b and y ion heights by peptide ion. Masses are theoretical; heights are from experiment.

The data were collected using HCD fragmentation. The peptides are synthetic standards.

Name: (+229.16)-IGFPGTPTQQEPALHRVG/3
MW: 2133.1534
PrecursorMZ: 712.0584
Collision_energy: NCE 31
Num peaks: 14
331.209 14 y3
375.224 29 y7²⁺
468.268 21 y4
547.344 50 b3
581.352 7 y5
652.389 7 y6
666.855 36 y12²⁺
701.418 29 b5
749.442 100 y7
802.466 93 b6
878.484 21 y8
1000.567 7 b8
1006.543 21 y9
1134.601 7 y10

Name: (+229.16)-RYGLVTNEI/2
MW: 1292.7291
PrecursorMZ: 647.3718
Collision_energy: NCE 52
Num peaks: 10
132.102 72 y1
360.224 67 b4²⁺
386.271 89 b1
409.758 22 b5²⁺
460.282 6 b6²⁺
517.303 17 b7²⁺
549.335 17 b2
606.356 100 b3
719.440 94 b4
818.509 11 b5

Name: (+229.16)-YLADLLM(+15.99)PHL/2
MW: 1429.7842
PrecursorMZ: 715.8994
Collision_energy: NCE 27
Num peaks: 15
269.161 12 y2
366.214 100 y3
393.234 5 b1
506.318 4 b2
513.249 7 y4
577.355 3 b3
626.333 2 y5
650.352 39 b9²⁺
692.382 25 b4
739.417 10 y6
805.466 9 b5
918.550 18 b6
925.481 1 y8
1038.565 2 y9
1065.585 46 b7

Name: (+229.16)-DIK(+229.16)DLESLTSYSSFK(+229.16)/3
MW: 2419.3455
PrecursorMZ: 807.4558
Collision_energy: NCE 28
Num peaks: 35
345.197 19 b1
376.276 40 y1
408.273 6 b3²⁺
458.281 6 b2
465.787 100 b4²⁺
522.329 18 b5²⁺
523.344 27 y2
586.850 55 b6²⁺
610.376 37 y3
630.366 58 b7²⁺
686.908 40 b8²⁺
697.408 66 y4
737.432 39 b9²⁺
780.948 24 b10²⁺
815.539 2 b3
860.472 32 y5
862.480 12 b11²⁺
905.996 12 b12²⁺
930.566 10 b4
947.504 45 y6
949.512 9 b13²⁺
982.043 3 y13²⁺
1023.046 3 b14²⁺
1038.585 8 y14²⁺
1043.650 4 b5
1048.551 40 y7
1161.635 8 y8
1172.693 9 b6
1248.667 14 y9
1259.725 6 b7
1372.809 4 b8
1377.710 6 y10
1473.856 3 b9
1490.794 11 y11
1605.821 2 y12

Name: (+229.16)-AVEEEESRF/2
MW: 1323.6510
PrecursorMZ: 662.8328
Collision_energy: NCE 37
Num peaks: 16
166.086 12 y1
301.207 61 b1
322.187 5 y2
400.276 42 b2
409.219 100 y3
529.318 55 b3
538.262 28 y4
580.293 43 b8²⁺
658.361 68 b4
667.305 27 y5
787.404 87 b5
796.347 28 y6
916.446 80 b6
925.390 25 y7
1003.478 24 b7
1024.458 37 y8

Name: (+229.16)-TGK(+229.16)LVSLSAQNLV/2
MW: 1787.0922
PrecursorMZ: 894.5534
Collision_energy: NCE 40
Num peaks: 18
118.086 2 y1
231.170 8 y2
331.218 9 b1
388.239 4 b2
522.845 82 b6²⁺
579.387 54 b7²⁺
622.903 100 b8²⁺
658.421 40 b9²⁺
722.450 45 b10²⁺
745.497 20 b3
779.472 31 b11²⁺
858.581 17 b4
957.650 15 b5
1044.682 13 b6
1157.766 8 b7
1244.798 10 b8
1315.835 4 b9
1443.894 1 b10

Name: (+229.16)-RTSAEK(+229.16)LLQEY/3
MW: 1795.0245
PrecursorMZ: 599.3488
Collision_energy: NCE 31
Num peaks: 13
182.081 53 y1
287.679 4 b3²⁺
311.124 4 y2
387.719 12 b5²⁺
439.182 6 y3
487.319 6 b2
566.348 31 b6²⁺
622.890 67 b7²⁺
679.432 100 b8²⁺
743.461 86 b9²⁺
774.431 8 b5
807.983 67 b10²⁺
1022.608 8 y6

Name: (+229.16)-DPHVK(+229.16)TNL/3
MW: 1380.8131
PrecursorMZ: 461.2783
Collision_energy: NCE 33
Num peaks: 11
290.158 13 b3²⁺
339.692 2 b4²⁺
345.197 100 b1
347.193 2 y3
442.250 6 b2
470.793 10 y6²⁺
518.321 6 b5²⁺
519.319 32 y7²⁺
579.309 6 b3
704.450 11 y4
803.519 9 y5